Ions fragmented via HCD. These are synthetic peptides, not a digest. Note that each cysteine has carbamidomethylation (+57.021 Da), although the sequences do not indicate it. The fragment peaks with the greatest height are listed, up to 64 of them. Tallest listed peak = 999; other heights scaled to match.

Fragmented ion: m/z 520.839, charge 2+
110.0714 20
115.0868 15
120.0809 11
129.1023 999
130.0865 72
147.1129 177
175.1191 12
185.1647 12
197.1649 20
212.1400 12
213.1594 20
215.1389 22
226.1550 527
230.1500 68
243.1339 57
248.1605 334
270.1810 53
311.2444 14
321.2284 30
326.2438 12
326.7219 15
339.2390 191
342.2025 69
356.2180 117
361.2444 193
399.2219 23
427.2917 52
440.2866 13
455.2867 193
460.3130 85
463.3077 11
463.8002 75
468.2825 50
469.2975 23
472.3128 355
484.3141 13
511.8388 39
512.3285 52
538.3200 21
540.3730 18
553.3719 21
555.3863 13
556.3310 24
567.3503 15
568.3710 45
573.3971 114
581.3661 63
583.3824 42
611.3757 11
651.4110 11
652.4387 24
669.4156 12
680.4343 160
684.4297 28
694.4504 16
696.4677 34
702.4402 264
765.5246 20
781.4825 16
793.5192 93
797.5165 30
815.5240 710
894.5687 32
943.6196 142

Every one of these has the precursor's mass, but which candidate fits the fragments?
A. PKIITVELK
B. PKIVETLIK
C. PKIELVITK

(C)

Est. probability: 0.99
Identified fragments:
  129.1023 y1-H2O
  130.0865 y1-NH3
  147.1129 y1
  185.1647 internal LV-CO
  213.1594 internal LV
  215.1389 internal IT
  226.1550 b2
  230.1500 y2-H2O
  243.1339 internal IE
  248.1605 y2
  311.2444 a3
  321.2284 b3-H2O
  326.2438 internal LVI
  339.2390 b3
  342.2025 internal ELV
  356.2180 internal IEL
  361.2444 y3
  427.2917 internal LVIT
  440.2866 a4
  455.2867 internal IELV
  460.3130 y4
  463.3077 y8-H2O^2+
  463.8002 y8-NH3^2+
  468.2825 b4
  472.3128 y8^2+
  484.3141 internal KIEL
  511.8388 precursor-H2O^2+
  512.3285 precursor-NH3^2+
  553.3719 a5
  555.3863 y5-H2O
  573.3971 y5
  581.3661 b5
  652.4387 a6
  680.4343 b6
  684.4297 y6-H2O
  702.4402 y6
  765.5246 a7
  793.5192 b7
  797.5165 y7-H2O
  815.5240 y7
  894.5687 b8
  943.6196 y8